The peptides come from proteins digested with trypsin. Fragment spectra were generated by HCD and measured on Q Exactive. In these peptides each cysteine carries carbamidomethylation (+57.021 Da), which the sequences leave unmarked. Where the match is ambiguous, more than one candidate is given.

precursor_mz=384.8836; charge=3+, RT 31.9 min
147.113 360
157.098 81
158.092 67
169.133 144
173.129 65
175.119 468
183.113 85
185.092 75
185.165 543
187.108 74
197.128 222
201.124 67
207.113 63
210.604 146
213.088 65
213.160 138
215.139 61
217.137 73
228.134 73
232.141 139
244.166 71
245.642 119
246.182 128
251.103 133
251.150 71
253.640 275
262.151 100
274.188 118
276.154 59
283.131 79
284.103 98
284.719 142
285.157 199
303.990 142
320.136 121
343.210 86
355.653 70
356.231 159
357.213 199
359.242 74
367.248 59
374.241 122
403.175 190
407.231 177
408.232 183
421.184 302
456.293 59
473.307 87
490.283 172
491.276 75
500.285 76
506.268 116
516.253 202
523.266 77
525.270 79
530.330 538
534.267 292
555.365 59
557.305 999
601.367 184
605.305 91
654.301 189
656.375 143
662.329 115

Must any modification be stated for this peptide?
Nope.

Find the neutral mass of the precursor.
That works out to 1151.629 Da: (m/z − 1.00728) × 3.

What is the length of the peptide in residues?
Its length is 11 residues.

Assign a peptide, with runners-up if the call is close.
EAHTLAGVQVK
Reliability: secure

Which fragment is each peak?
147.113 → y1
228.134 → int AGV
246.182 → y2
285.157 → int GVQ
320.136 → b3-H2O
356.231 → y3-H2O
357.213 → y3-NH3
374.241 → y3
421.184 → b4-H2O
473.307 → y4
530.330 → y5
534.267 → b5-H2O
601.367 → y6
605.305 → b6-H2O
662.329 → b7-H2O

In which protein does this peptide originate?
Histone deacetylase (HDAC4, A0A3Q1LWE9), residues 560 to 570.

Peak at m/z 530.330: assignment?
Identity of m/z 530.330: y5 - the last 5 residues (GVQVK), charge 1+.

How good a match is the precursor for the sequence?
A theoretical m/z of 384.8839 puts the error at -0.8 ppm.